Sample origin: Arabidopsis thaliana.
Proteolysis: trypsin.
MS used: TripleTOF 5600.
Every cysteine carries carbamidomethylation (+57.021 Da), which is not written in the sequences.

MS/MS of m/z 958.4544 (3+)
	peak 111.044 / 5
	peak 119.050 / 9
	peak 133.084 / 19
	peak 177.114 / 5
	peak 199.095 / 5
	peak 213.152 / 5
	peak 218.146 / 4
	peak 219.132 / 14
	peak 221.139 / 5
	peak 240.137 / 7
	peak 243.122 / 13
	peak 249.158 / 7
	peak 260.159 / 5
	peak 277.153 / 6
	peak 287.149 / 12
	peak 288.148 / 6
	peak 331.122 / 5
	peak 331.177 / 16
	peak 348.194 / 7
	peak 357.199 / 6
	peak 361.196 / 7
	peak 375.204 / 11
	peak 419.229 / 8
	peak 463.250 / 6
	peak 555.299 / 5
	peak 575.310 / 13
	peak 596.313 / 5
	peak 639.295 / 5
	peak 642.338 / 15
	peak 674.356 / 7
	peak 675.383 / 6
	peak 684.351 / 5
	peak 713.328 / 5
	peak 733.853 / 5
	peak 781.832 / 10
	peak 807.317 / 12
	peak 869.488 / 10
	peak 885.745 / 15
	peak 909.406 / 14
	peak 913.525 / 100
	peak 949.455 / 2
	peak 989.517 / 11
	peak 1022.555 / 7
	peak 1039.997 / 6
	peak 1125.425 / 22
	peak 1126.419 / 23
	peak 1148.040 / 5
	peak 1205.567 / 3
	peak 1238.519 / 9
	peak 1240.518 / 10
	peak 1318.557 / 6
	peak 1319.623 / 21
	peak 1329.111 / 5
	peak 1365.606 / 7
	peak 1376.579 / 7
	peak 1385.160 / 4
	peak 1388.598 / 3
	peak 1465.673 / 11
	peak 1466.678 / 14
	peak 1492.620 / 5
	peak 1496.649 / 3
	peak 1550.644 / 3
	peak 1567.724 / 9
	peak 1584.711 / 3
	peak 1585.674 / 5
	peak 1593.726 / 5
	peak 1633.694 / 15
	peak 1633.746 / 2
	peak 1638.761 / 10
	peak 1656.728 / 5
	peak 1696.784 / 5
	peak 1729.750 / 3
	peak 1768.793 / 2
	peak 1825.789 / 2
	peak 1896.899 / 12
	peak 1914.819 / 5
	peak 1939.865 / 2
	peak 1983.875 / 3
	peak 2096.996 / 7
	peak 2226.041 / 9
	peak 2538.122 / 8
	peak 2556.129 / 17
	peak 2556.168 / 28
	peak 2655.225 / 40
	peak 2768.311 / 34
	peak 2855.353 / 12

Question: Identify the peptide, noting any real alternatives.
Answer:
#1 EKPTVSPPSVEEGETEEASLESNEVLS - high

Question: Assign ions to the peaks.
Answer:
219.132  y_2+
240.137  b_2-H2O+
331.122  int. ESN
361.196  b_7-H2O++
639.295  int. PPSVEE
642.338  b_6+
733.853  b_14++
1022.555  b_10+
1039.997  b_20-H2O++
1148.040  b_22-H2O++
1205.567  b_23-NH3++
1319.623  b_13-H2O+
1466.678  b_14+
1567.724  b_15+
1593.726  y_15+
1696.784  b_16+
1896.899  b_18+
1983.875  b_19+
2096.996  b_20+
2226.041  b_21+
2538.122  b_24-H2O+
2556.129  b_24+
2655.225  b_25+
2768.311  b_26+

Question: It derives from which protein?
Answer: RNA-binding protein CP33, chloroplastic (CP33, Q39061), residues 299 to 325 (shared; other genes: 3).

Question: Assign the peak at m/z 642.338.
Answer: Ion: b_6+. m/z: 642.338. Corresponds to the first 6 residues (EKPTVS), charge 1+.

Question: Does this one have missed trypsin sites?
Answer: None were missed.

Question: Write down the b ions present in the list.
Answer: b6, b10, b14, b15, b16, b18, b19, b20, b21, b24, b25 and b26.